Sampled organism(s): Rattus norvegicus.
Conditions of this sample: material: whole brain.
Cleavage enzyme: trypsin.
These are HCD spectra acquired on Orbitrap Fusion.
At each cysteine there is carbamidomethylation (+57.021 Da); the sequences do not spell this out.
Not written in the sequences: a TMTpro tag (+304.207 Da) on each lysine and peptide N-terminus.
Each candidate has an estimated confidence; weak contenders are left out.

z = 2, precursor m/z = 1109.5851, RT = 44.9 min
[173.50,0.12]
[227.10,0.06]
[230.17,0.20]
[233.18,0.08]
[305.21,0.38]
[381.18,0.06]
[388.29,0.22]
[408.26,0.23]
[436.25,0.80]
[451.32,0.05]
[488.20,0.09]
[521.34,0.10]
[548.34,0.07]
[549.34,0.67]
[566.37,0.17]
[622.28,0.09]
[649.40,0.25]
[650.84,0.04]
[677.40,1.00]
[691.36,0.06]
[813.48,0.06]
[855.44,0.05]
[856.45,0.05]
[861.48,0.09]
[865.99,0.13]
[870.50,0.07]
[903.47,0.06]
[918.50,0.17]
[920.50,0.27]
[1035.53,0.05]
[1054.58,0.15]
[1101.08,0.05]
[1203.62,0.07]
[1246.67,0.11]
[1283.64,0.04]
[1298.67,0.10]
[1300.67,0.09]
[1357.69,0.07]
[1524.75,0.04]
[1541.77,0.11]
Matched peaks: 488.20 -> y4, 920.50 -> y5, 1035.53 -> y6, 1203.62 -> y8, 1300.67 -> y9, 650.84 -> y9^2+, 1357.69 -> y10, 1541.77 -> y12, 436.25 -> b1, 549.34 -> b2, 677.40 -> b3, 861.48 -> b5, 918.50 -> b6, 1298.67 -> b10, 865.99 -> b11^2+, 903.47 -> y5-NH3, 1283.64 -> y9-NH3, 1524.75 -> y12-NH3, 408.26 -> a1, 521.34 -> a2, 649.40 -> a3, 1101.08 -> p-NH3^2+, 227.10 -> int(PE), 381.18 -> int(PPAD), 548.34 -> int(DK), 813.48 -> int(PPADK), 305.21 -> tag ion
Top candidate: MLQPSGPPADKPEEN [99%]
Elemental formula: C84[13C]14H158N20[15N]4O31S; Share of listed intensity explained: 78%; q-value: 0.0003; Order not fixed by the main ion series: P4-S5, P8-A9, P12-N15